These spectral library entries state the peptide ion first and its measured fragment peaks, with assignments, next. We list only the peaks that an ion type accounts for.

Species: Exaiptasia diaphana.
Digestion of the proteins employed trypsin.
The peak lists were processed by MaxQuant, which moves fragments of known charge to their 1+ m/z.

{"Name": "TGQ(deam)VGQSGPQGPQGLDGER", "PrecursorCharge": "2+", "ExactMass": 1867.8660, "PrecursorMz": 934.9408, "ms2": [[101.071, 4, "imm. Q"], [159.076, 5, "b2"], [175.119, 10, "y1"], [186.086, 3, "int. GQ"], [226.119, 5, "int. PQ"], [229.117, 3, "int. Q(deam)V"], [283.139, 4, "int. GPQ"], [285.155, 3, "int. VGQ"], [287.135, 12, "y2-NH3"], [288.119, 26, "b3"], [361.183, 24, "y3"], [387.185, 10, "b4"], [476.209, 12, "y4"], [554.259, 6, "b6-H2O"], [555.243, 7, "b6-NH3"], [572.264, 6, "b6"], [577.285, 6, "y11^2"], [589.296, 5, "y5"], [646.315, 19, "y6"], [659.310, 5, "b7"], [698.313, 3, "b8-H2O"], [782.877, 5, "y16-NH3^2"], [783.368, 3, "y16-NH3^2+i"], [791.391, 7, "y16^2"], [791.887, 8, "y16^2+i"], [871.428, 29, "y8"], [928.449, 67, "y9"], [941.443, 5, "b10"], [998.454, 6, "b11"], [1153.556, 62, "y11"], [1210.578, 69, "y12"], [1280.592, 6, "b14"], [1297.608, 100, "y13"], [1425.672, 5, "y14"], [1482.687, 65, "y15"]]}
Assignment confidence: 0.99

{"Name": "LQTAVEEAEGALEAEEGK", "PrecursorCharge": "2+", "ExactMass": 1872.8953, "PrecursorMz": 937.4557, "ms2": [[129.103, 36, "y1-H2O"], [171.113, 8, "int. AV"], [173.092, 24, "int. TA"], [201.087, 13, "int. EA"], [201.124, 21, "int. VE-CO"], [204.135, 30, "y2"], [212.103, 16, "int. QT-H2O"], [225.124, 34, "b2-NH3"], [229.119, 16, "int. VE"], [230.114, 10, "int. QT"], [241.083, 18, "int. EE-H2O"], [242.150, 100, "b2"], [258.109, 10, "int. AEG"], [259.093, 20, "int. EE"], [272.161, 14, "int. TAV"], [312.119, 9, "int. EEA-H2O"], [315.167, 28, "y3-H2O"], [325.188, 53, "b3-H2O"], [329.146, 7, "int. AEGA"], [330.130, 19, "int. EEA"], [333.177, 31, "y3"], [343.198, 47, "b3"], [396.225, 34, "b4-H2O"], [397.209, 13, "b4-NH3"], [414.235, 19, "b4"], [444.208, 12, "y4-H2O"], [462.220, 27, "y4"], [533.258, 69, "y5"], [644.292, 12, "y6-H2O"], [662.301, 52, "y6"], [775.387, 49, "y7"], [846.420, 16, "y8"], [903.444, 84, "y9"], [1032.487, 33, "y10"], [1103.526, 46, "y11"], [1232.572, 24, "y12"], [1343.598, 13, "y13-H2O"], [1361.611, 59, "y13"], [1460.668, 26, "y14"], [1531.718, 10, "y15"], [1632.762, 18, "y16"]]}
Assignment confidence: 0.99

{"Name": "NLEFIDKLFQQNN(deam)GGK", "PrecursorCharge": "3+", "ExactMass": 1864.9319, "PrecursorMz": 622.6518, "ms2": [[120.081, 38, "imm. F"], [129.103, 47, "y1-H2O"], [147.113, 13, "y1"], [200.140, 100, "a2"], [204.136, 10, "y2"], [211.109, 12, "b2-NH3"], [228.135, 34, "b2"], [243.134, 3, "int. LE"], [244.129, 17, "y3-NH3"], [249.124, 19, "int. EF-CO"], [261.157, 49, "y3"], [276.135, 3, "int. FQ"], [277.119, 9, "int. EF"], [357.178, 9, "b3"], [357.215, 5, "int. IDK"], [376.184, 27, "y4"], [490.228, 6, "y5"], [601.258, 8, "y6-NH3"], [618.285, 3, "y6"], [625.311, 12, "y11^2"], [729.319, 12, "y7-NH3"], [746.346, 4, "y7"], [893.410, 35, "y8"], [989.477, 6, "y9-NH3"], [1006.499, 13, "y9"], [1249.615, 5, "y11"]]}
Assignment confidence: 0.99